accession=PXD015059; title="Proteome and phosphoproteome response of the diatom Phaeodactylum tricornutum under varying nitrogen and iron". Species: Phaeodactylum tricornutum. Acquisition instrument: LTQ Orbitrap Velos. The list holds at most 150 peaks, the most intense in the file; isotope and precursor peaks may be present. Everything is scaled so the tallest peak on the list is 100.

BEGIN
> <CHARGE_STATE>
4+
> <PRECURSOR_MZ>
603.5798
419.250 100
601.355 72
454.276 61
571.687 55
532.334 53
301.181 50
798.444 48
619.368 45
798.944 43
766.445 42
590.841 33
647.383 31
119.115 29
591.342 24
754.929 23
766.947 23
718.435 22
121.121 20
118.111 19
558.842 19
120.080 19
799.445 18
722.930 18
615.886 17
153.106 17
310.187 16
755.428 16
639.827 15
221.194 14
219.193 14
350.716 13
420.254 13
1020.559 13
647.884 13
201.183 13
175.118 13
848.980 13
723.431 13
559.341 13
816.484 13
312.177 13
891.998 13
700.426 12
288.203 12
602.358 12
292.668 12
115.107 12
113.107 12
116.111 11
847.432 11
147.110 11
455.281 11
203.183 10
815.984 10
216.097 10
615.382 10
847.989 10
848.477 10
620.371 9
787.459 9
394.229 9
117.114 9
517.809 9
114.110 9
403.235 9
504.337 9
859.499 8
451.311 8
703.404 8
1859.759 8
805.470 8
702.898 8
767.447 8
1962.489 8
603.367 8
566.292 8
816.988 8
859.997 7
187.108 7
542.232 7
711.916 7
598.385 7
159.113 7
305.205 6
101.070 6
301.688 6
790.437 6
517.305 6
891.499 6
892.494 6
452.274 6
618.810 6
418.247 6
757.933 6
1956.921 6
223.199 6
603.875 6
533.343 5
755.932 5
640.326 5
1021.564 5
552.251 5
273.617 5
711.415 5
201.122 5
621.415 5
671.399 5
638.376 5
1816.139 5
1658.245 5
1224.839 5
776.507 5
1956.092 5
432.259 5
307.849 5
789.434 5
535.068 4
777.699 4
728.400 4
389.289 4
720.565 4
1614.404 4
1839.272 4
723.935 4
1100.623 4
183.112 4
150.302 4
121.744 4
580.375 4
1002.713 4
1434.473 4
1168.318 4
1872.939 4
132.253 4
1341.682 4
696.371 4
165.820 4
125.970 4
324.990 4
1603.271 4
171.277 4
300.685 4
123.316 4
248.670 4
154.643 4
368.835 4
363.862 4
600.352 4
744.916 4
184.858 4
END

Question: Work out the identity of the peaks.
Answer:
- y1 +R, 175.118
- y2 +L, 288.203
- y4 +PS[Phospho], 552.251
- y6^2+ +K[iTRAQ8plex]M[Oxidation], 566.292
- y7^2+ +F, 639.827
- y8^2+ +L, 696.371
- y11^2+ +SSQ, 847.432
- b1 +[iTRAQ8plex]-N, 419.250
- b2 +I, 532.334
- b3 +S, 619.368
- b4 +V, 718.435
- b5 +S, 805.470
- b7 +SQ, 1020.559
- y4-98, 454.276
- y6-98^2+, 517.305
- y7-98^2+, 590.841
- y8-98^2+, 647.383
- y9-98^2+, 711.415
- y10-98^2+, 754.929
- y11-98^2+, 798.444
- y13-98^2+, 891.499
- b3-18, 601.355
- b4-18, 700.426
- b5-18, 787.459
- b10-18^2+, 847.989
- b10-17^2+, 848.477
- a2, 504.337
- internal SV-28, 159.113
- internal IS-18, 183.112
- internal SV, 187.108
- internal IS, 201.122
- internal SQ, 216.097
- internal FK[iTRAQ8plex], 580.375
- immonium Q, 101.070
- reporter, 113.107
- reporter, 114.110
- reporter, 115.107
- reporter, 116.111
- reporter, 117.114
- reporter, 118.111
- reporter, 119.115
- reporter, 121.121
- b1 isotope, 420.254
- y4-98 isotope, 455.281
- b2 isotope, 533.343
- y7-98^2+ isotope, 591.342
- b3-18 isotope, 602.358
- b3-18 2nd isotope, 603.367
- b3 isotope, 620.371
- y7^2+ isotope, 640.326
- y8-98^2+ isotope, 647.884
- y9-98^2+ isotope, 711.916
- y10-98^2+ isotope, 755.428
- y10-98^2+ 2nd isotope, 755.932
- y11-98^2+ isotope, 798.944
- y11-98^2+ 2nd isotope, 799.445
- b10-17^2+ isotope, 848.980
- y13-98^2+ isotope, 891.998
- y13-98^2+ 2nd isotope, 892.494
- b7 isotope, 1021.564

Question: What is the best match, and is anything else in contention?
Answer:
1) [iTRAQ8plex]-NISVSSQLFK[iTRAQ8plex]M[Oxidation]PS[Phospho]LR 0.99

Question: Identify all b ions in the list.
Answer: b1, b2, b3, b4, b5 and b7.

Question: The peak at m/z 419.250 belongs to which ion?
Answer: At m/z 419.250 the ion is b1, which denotes the first residue (N), charge 1+.

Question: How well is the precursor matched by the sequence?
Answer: Taking 603.5799 as the calculated m/z, the error equals -0.2 ppm.

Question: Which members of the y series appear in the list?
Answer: y1, y2, y4, y6, y7, y8 and y11.